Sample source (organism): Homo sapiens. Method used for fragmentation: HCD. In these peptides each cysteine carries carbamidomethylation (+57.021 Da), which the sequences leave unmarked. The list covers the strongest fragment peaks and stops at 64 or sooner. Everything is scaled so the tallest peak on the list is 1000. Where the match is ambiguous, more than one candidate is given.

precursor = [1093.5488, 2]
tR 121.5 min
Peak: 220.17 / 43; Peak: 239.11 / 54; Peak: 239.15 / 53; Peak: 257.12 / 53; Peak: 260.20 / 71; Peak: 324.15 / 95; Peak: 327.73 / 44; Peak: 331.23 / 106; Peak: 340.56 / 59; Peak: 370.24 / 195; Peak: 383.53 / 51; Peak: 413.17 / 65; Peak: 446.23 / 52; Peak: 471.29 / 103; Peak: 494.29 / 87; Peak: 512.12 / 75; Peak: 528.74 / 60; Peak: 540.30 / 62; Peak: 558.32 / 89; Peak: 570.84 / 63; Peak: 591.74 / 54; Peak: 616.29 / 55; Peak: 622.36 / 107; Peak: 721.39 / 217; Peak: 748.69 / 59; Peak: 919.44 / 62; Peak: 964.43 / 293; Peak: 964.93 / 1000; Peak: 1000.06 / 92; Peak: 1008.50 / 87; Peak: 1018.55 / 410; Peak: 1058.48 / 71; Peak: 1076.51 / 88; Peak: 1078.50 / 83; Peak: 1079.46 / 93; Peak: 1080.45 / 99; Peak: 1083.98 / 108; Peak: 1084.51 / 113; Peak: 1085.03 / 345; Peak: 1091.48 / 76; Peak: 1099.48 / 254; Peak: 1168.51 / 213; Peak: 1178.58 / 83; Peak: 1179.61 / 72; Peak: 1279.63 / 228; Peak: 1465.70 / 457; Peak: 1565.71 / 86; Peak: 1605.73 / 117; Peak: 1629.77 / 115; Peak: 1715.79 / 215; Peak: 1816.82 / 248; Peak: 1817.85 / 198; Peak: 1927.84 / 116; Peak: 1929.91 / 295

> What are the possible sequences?
KQITSYGETCPGLEQYAIK (firm)

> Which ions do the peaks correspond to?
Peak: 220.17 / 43 ?; Peak: 239.11 / 54 ?; Peak: 239.15 / 53 b2-H2O; Peak: 257.12 / 53 ?; Peak: 260.20 / 71 y2; Peak: 324.15 / 95 ?; Peak: 327.73 / 44 ?; Peak: 331.23 / 106 y3; Peak: 340.56 / 59 ?; Peak: 370.24 / 195 b3; Peak: 383.53 / 51 ?; Peak: 413.17 / 65 ?; Peak: 446.23 / 52 ?; Peak: 471.29 / 103 b4; Peak: 494.29 / 87 y4; Peak: 512.12 / 75 ?; Peak: 528.74 / 60 ?; Peak: 540.30 / 62 b5-H2O; Peak: 558.32 / 89 b5; Peak: 570.84 / 63 ?; Peak: 591.74 / 54 ?; Peak: 616.29 / 55 ?; Peak: 622.36 / 107 y5; Peak: 721.39 / 217 b6; Peak: 748.69 / 59 ?; Peak: 919.44 / 62 ?; Peak: 964.43 / 293 ?; Peak: 964.93 / 1000 ?; Peak: 1000.06 / 92 ?; Peak: 1008.50 / 87 b9; Peak: 1018.55 / 410 y9; Peak: 1058.48 / 71 ?; Peak: 1076.51 / 88 ?; Peak: 1078.50 / 83 ?; Peak: 1079.46 / 93 ?; Peak: 1080.45 / 99 ?; Peak: 1083.98 / 108 ?; Peak: 1084.51 / 113 ?; Peak: 1085.03 / 345 precursor-NH3^2+; Peak: 1091.48 / 76 ?; Peak: 1099.48 / 254 ?; Peak: 1168.51 / 213 b10; Peak: 1178.58 / 83 y10; Peak: 1179.61 / 72 ?; Peak: 1279.63 / 228 y11; Peak: 1465.70 / 457 y13; Peak: 1565.71 / 86 ?; Peak: 1605.73 / 117 ?; Peak: 1629.77 / 115 ?; Peak: 1715.79 / 215 y15; Peak: 1816.82 / 248 y16; Peak: 1817.85 / 198 ?; Peak: 1927.84 / 116 ?; Peak: 1929.91 / 295 y17

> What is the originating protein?
T-complex protein 1 subunit theta (CCT8, P50990), residues 421 to 439.

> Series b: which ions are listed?
b3, b4, b5, b6, b9 and b10.

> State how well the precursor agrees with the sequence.
The computed m/z is 1093.5435; the error is therefore +4.8 ppm.

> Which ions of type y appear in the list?
y2, y3, y4, y5, y9, y10, y11, y13, y15, y16 and y17.